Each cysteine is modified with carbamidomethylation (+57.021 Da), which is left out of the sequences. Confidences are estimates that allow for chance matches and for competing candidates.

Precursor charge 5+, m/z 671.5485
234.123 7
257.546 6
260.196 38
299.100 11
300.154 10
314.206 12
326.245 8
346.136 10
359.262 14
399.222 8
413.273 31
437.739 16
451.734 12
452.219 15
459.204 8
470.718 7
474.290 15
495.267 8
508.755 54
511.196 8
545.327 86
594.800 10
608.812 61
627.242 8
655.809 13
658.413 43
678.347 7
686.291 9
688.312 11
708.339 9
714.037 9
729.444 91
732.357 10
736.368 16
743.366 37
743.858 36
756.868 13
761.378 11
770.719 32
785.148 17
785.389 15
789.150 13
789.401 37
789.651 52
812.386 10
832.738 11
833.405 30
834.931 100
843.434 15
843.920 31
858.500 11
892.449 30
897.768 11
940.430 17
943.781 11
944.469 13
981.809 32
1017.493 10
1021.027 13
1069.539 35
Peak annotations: y2 +IK at 260.196, y3 +V at 359.262, y4 +D at 474.290, y5 +A at 545.327, y6 +I at 658.413, y7 +A at 729.444, y8 +E at 858.500, y14 2+ at 834.931, y15 2+ +D at 892.449, y18 2+ +TGV at 1021.027, y19 2+ +P at 1069.539, y24 3+ at 897.768, b3 +SII at 314.206, b4 +V at 413.273, b11 2+ at 608.812, b14 2+ +PTG at 736.368, b16 2+ +VD at 843.434, b21 3+ at 770.719, b22 3+ +W at 832.738, int IAD at 300.154, int IADV at 399.222
Peptide call: SIIVLHACAHNPTGVDPNREQWEAIADVIK
Match probability: 99%
Formula: C147H233N43O45S
Theoretical neutral mass: 3352.6986 Da
Mass error: +2.2 ppm
Intensity explained: 52%
Cleavages seen: 16 of 29
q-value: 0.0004
Protein match: Aspartate aminotransferase (TRIADDRAFT_51058, B3SB31)
Protein positions: 180-209
Neutral mass: 3352.706 Da
Residues the ladder does not order: S1-I3, L5-H6, A7-N11, T13-G14, P17-Q21, I29-K30

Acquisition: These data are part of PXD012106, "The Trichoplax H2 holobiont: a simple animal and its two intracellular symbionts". Source species: Trichoplax sp. H2. Recorded for this sample: material: whole animals. The digestion used trypsin. Run on Q Exactive, fragmented with HCD.